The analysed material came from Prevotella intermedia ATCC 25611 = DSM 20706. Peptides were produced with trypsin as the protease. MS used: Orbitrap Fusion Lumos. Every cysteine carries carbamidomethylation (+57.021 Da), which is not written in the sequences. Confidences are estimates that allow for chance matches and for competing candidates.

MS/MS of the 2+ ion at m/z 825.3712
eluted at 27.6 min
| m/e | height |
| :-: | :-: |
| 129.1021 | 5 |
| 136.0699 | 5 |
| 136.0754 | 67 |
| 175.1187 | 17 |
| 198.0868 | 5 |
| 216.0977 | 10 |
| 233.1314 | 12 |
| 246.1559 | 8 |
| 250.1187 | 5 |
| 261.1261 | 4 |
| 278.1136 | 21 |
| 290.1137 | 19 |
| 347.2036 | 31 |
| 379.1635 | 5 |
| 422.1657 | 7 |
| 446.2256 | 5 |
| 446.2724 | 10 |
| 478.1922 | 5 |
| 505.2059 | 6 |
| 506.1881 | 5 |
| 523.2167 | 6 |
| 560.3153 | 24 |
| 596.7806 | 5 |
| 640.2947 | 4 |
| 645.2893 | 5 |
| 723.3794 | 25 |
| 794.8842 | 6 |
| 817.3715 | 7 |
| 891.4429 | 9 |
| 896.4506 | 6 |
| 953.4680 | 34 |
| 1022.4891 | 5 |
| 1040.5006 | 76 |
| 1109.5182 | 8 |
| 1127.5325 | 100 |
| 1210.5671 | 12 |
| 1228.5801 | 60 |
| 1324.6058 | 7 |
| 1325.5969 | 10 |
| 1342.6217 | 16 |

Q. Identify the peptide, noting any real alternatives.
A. GSYNTSSETYNVTAR
Confidence: 99%
Not ruled out: -

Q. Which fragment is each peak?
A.
- y1+, 175.1187
- y2+, 246.1559
- y3+, 347.2036
- y4+, 446.2724
- y5+, 560.3153
- y6+, 723.3794
- y8+, 953.4680
- y9+, 1040.5006
- y10+, 1127.5325
- y11+, 1228.5801
- y12+, 1342.6217
- b4+, 422.1657
- b5+, 523.2167
- y9-H2O+, 1022.4891
- y10-H2O+, 1109.5182
- y11-H2O+, 1210.5671
- y12-H2O+, 1324.6058
- y12-NH3+, 1325.5969
- b3-H2O+, 290.1137
- b5-H2O+, 505.2059
- b5-NH3+, 506.1881
- internal NT-H2O, 198.0868
- internal NT, 216.0977
- internal YN-CO, 250.1187
- internal YN, 278.1136
- internal YNT, 379.1635
- imm Y, 136.0754